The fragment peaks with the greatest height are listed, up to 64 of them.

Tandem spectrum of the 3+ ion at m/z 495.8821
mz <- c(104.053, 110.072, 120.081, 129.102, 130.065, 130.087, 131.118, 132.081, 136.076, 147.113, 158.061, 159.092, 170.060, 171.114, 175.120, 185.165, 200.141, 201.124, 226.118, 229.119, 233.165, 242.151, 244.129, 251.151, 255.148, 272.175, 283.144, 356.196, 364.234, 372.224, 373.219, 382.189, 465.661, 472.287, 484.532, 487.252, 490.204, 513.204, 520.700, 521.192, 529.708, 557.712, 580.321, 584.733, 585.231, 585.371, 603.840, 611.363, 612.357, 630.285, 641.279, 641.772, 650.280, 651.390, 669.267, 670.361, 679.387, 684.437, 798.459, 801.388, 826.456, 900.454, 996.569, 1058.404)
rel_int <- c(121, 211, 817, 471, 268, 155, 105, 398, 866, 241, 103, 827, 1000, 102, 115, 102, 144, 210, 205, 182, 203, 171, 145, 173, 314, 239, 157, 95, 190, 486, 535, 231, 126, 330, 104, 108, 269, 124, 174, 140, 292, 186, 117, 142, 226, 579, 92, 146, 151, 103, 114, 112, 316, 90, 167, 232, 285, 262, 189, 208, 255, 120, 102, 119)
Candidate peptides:
  WLQPDSYADPQK, carrying a calcium ion in place of two protons (+37.947 Da) at an undetermined site 40%
  anything else 60%
Neutral mass: 1484.624 Da
Ions assigned:
129.102	y1-H2O
130.087	y1-NH3
136.076	imm(Y)
147.113	y1
159.092	imm(W)
244.129	y4 2+
272.175	a2
372.224	y3
487.252	y4
490.204	p-NH3 3+
520.700	y9-H2O 2+
521.192	y9-NH3 2+
529.708	y9 2+
584.733	y10-H2O 2+
585.231	y10-NH3 2+
641.279	y11-H2O 2+
641.772	y11-NH3 2+
650.280	y11 2+
1058.404	y9

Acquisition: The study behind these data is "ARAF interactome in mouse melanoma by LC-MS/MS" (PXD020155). Organism: Mus musculus. Sample details: strain: NRAS-mutated mouse melanoma cells; material: cultured melanoma cells; medium: HAM F-12 with 10% fetal bovine serum; extract: anti-ARAF immunoprecipitation, on-bead tryptic digest. The digest was prepared with trypsin. Acquired on Q Exactive HF-X with HCD.